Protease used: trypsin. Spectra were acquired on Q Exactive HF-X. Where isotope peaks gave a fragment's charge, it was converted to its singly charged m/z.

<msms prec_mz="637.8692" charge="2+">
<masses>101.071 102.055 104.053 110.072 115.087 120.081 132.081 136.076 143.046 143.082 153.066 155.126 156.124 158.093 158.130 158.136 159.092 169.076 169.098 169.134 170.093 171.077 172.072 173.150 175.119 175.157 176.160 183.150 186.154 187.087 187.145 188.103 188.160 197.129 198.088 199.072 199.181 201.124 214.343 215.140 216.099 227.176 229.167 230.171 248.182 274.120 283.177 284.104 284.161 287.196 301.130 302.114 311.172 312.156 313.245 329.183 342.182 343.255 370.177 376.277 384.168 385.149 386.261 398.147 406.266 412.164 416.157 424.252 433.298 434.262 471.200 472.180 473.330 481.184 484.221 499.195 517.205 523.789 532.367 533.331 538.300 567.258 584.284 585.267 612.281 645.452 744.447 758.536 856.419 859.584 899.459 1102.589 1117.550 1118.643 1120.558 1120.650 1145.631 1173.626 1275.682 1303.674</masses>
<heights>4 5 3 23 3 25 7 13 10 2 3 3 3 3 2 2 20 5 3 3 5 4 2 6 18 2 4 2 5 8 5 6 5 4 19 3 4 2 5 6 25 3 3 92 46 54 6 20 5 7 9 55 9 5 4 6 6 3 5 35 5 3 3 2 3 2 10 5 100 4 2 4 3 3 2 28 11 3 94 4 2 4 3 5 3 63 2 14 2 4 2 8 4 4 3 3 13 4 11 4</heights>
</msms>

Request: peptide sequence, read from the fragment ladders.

From precursor m/z 637.8692 and charge 2+, the neutral mass comes to 1273.724 Da.

y ions: C-terminus first, starting mass water plus a proton (19.018):
y1 376.277: +357.259 = K(+229.16)
y2 433.298: +57.021 = G
y3 532.367: +99.069 = V
y4 645.452: +113.085 = L/I
y5 758.536: +113.084 = L/I
y6 859.584: +101.048 = T
From: last y ion; to: whole peptide (MH+); difference: 415.15 = unidentified residues

We read the b series from the N-terminus, starting from a proton (1.007):
b2 302.114: +301.107 = a mass that would fit D + W
b3 416.157: +114.043 = N
b4 517.205: +101.048 = T
b ion 899.459: +382.254 = unidentified residues
From the last b ion to the whole peptide (MH+ - H2O): 357.26 = K(+229.16)

Combined: <gap 301.107>NTLLVGK[TMT6plex]. These steps give only the mass of each gap. Mass does not tell L from I, so L stands for either.

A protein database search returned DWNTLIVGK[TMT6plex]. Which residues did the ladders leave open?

301.107 = DW (calculated 301.106)
Calculated mass 1273.723 Da; observed 1273.724 Da.

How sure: very high
Fragment ions:
y1 376.277
y2 433.298
y3 532.367
y4 645.452
y5 758.536
y6 859.584
b2 302.114
b3 416.157
b4 517.205
b8 899.459
b2-H2O 284.104
b3-H2O 398.147
b4-H2O 499.195
b5-H2O 612.281
a2 274.120
int(TL-CO) 187.145
int(NT-CO) 188.103
int(TL-H2O) 197.129
int(NT-H2O) 198.088
int(LI-CO) 199.181
int(TL) 215.140
int(NT) 216.099
int(LI) 227.176
int(WN) 301.130
int(NTL-H2O) 311.172
int(NTL) 329.183
imm(W) 159.092
tag ion 230.171